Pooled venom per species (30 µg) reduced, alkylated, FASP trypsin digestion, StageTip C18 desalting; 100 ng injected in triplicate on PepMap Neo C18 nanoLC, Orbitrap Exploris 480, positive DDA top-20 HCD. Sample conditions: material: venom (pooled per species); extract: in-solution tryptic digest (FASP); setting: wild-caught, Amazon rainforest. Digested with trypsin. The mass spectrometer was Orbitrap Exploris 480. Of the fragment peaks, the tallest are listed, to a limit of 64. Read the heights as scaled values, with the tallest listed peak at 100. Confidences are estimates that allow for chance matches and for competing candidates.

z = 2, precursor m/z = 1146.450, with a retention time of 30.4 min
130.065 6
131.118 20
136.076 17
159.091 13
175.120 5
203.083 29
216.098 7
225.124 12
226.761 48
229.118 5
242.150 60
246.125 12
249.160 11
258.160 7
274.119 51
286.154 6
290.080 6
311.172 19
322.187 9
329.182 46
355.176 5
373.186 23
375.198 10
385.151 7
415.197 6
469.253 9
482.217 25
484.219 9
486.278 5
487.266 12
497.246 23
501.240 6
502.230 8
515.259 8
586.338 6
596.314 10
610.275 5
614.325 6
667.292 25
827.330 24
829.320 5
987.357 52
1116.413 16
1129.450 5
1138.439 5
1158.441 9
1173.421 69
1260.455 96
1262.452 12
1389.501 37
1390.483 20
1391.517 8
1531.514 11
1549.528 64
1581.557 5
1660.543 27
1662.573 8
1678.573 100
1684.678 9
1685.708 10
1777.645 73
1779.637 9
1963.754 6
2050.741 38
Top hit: LQSWVEC[Carbamidomethyl]ESGEC[Carbamidomethyl]C[Carbamidomethyl]GQC[Carbamidomethyl]RF (confidence 0.99)
Modifications: carbamidomethylation on C7, carbamidomethylation on C12, carbamidomethylation on C13 and carbamidomethylation on C16; Formula: C92H138N28O33S4; Intensity explained: 78%; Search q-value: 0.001; Protein match: Snake venom metalloproteinase (A0A1L8D691); Measured neutral mass: 2290.885 Da; Residues whose order the peaks leave open: L1-Q2, R17-F18
Marked peaks: 322.187 is y2, 482.217 is y3, 610.275 is y4, 667.292 is y5, 827.330 is y6, 987.357 is y7, 1116.413 is y8, 1173.421 is y9, 1260.455 is y10, 1389.501 is y11, 1549.528 is y12, 1678.573 is y13, 1777.645 is y14, 2050.741 is y16, 242.150 is b2, 329.182 is b3, 515.259 is b4, 614.325 is b5, 1531.514 is y12-H2O, 1660.543 is y13-H2O, 225.124 is b2-NH3, 311.172 is b3-H2O, 497.246 is b4-H2O, 596.314 is b5-H2O, 487.266 is a4, 586.338 is a5, 216.098 is internal QS, 229.118 is internal VE, 246.125 is internal SW-CO, 258.160 is internal WV-CO, 274.119 is internal SW, 286.154 is internal WV, 290.080 is internal EC[Carbamidomethyl], 355.176 is internal SWV-H2O, 373.186 is internal SWV, 415.197 is internal WVE, 502.230 is internal SWVE, 159.091 is immonium W